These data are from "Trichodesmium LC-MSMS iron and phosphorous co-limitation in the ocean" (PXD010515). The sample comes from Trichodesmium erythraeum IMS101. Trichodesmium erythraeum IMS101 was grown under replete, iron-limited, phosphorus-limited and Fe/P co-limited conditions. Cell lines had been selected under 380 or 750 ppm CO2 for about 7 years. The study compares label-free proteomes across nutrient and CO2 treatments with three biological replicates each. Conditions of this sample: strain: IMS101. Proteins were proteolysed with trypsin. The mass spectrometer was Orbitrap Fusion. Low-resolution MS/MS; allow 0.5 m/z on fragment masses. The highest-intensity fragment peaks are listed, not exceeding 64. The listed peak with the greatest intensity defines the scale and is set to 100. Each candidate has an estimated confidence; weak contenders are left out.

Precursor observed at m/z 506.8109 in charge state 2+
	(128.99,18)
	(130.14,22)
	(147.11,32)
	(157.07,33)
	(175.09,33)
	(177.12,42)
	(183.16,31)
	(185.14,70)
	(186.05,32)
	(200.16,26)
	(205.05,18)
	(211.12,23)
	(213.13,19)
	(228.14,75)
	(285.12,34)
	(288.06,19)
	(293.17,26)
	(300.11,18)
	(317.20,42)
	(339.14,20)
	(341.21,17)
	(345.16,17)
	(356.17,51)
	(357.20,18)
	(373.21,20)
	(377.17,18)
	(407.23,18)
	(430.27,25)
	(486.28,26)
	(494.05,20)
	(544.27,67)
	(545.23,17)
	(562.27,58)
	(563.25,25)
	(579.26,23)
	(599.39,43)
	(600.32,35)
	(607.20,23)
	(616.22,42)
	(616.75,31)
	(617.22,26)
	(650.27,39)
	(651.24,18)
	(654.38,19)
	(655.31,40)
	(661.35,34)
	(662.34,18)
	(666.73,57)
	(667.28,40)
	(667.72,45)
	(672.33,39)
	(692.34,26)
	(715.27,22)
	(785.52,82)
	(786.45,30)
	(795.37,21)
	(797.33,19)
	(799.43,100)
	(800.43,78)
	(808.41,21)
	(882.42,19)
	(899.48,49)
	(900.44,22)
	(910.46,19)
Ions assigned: y1 +K (147.11), y3 +GI (317.20), y4 +L (430.27), y5 +N (544.27), y6 +Q (672.33), y7 +L (785.52), y8 +N (899.48), b2 +LN (228.14), b3 +L (341.21), y1-H2O (128.99), y6-H2O (654.38), b2-NH3 (211.12), a2 (200.16), y5+i (545.23), y7+i (786.45), y8+i (900.44)
Plausible peptides:
1. LNLQNLGIK: near certain
PTMs: none; Chemical formula: C45H81N13O13; Theoretical neutral mass: 1011.6077 Da; Precursor error: -0.4 ppm; Matched intensity: 28%; Backbone bonds with an ion: 7 of 8; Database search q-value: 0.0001; Measured neutral mass: 1011.607 Da; Order not fixed by the main ion series: G7-I8